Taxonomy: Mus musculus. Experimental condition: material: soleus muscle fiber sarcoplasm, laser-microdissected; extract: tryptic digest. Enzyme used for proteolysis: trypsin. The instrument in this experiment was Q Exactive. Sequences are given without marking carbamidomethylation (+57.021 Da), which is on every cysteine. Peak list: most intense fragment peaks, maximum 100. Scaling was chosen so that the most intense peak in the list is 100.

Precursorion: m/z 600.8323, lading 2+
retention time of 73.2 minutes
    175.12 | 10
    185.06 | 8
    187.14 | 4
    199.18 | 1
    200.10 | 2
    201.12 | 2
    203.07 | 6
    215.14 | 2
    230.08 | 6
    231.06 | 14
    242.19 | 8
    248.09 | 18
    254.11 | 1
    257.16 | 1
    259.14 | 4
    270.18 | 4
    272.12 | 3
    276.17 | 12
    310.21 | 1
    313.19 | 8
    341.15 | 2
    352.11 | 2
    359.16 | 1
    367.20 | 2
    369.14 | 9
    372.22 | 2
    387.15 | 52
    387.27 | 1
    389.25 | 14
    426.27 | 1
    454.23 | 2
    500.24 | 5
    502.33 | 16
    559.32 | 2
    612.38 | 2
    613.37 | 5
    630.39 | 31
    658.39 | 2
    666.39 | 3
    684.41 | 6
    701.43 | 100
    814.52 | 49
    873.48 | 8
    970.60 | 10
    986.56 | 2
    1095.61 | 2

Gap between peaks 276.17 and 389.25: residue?
Observed difference: 113.08. Matching residue: leucine or isoleucine (L/I). Residue mass: 113.08.

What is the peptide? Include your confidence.
* DDK[Formyl]LAQLITR	fairly confident

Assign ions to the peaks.
175.12,y1+
276.17,y2+
389.25,y3+
502.33,y4+
630.39,y5+
701.43,y6+
814.52,y7+
970.60,y8+
231.06,b2+
387.15,b3+
500.24,b4+
259.14,y2-NH3+
372.22,y3-NH3+
612.38,y5-H2O+
613.37,y5-NH3+
684.41,y6-NH3+
369.14,b3-H2O+
203.07,a2+
359.16,a3+
187.14,internal IT-CO
200.10,internal AQ
215.14,internal IT
242.19,internal K[Formyl]L-CO
270.18,internal K[Formyl]L
272.12,internal DK[Formyl]
313.19,internal LAQ
426.27,internal LAQL

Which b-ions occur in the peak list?
b2, b3 and b4.

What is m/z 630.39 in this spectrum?
The ion y5+ gives the peak at m/z 630.39; it corresponds to the last 5 residues (QLITR), charge 1+.

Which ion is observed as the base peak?
The peak at m/z 701.43 is y6+: the last 6 residues (AQLITR), charge 1+.

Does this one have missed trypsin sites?
It has none.